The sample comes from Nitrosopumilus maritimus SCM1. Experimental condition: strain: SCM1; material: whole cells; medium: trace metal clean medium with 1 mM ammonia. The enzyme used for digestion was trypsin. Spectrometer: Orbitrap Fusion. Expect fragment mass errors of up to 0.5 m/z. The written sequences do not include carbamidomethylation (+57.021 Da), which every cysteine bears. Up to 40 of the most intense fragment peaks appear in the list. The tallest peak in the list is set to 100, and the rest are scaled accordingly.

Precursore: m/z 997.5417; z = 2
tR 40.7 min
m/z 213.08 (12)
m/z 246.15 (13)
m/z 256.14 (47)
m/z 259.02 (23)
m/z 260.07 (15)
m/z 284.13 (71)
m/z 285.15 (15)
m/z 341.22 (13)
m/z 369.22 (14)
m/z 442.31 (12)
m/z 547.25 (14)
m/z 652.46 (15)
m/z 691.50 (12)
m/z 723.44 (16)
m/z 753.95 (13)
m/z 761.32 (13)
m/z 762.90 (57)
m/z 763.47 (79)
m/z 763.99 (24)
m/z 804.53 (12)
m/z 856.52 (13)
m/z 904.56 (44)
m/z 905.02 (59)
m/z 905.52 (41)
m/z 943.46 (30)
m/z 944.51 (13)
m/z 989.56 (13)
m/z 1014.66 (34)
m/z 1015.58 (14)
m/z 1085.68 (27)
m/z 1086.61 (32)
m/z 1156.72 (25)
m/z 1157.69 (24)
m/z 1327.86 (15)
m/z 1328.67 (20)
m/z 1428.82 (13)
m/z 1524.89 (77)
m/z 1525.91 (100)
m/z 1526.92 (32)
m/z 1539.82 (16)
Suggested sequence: SVPWPTGLAAAGNEGVAGIVK (prob. 0.90)
Chemical formula: C90H144N24O27; Theoretical neutral mass: 1993.0633 Da; Precursor error: +2.8 ppm; Intensity explained: 43%; Bonds covered: 8 of 20; Species: Nitrosopumilus maritimus; Neutral mass: 1993.069 Da
Peak assignments: 1524.89 is y17, 284.13 is b3, 762.90 is y17^2+, 256.14 is a3, 904.56 is y19^2+, 1014.66 is y11, 943.46 is y10, 1085.68 is y12, 1156.72 is y13, 1015.58 is y11 iso1, 341.22 is y3-H2O, 753.95 is y17-H2O^2+, 944.51 is y10 iso1, 246.15 is y2, 442.31 is a4